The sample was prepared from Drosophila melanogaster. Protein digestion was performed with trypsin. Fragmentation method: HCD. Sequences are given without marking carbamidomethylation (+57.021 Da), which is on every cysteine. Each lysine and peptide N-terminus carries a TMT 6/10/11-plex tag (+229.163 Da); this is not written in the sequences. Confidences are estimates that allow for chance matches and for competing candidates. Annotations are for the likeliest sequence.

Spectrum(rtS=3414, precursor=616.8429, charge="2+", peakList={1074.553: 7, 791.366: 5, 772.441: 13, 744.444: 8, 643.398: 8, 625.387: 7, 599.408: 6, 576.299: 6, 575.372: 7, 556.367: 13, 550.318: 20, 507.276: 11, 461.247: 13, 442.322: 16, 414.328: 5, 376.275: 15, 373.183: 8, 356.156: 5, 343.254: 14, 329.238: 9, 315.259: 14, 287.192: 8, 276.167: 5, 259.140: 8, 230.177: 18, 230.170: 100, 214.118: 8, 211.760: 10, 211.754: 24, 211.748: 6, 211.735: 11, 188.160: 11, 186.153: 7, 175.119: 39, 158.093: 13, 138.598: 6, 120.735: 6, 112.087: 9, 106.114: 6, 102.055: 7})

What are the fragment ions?
175.119 → y1+
276.167 → y2+
461.247 → y4+
791.366 → y7+
343.254 → b1+
442.322 → b2+
556.367 → b3+
643.398 → b4+
772.441 → b5+
158.093 → y1-NH3+
259.140 → y2-NH3+
373.183 → y3-NH3+
625.387 → b4-H2O+
315.259 → a1+
414.328 → a2+
744.444 → a5+
102.055 → immonium E
112.087 → immonium R-NH3
230.170 → intact tag

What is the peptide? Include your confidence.
LVNSEANTR (0.99)

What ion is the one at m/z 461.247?
The ion observed at m/z 461.247 is y4+. It represents the last 4 residues (ANTR), charge 1+.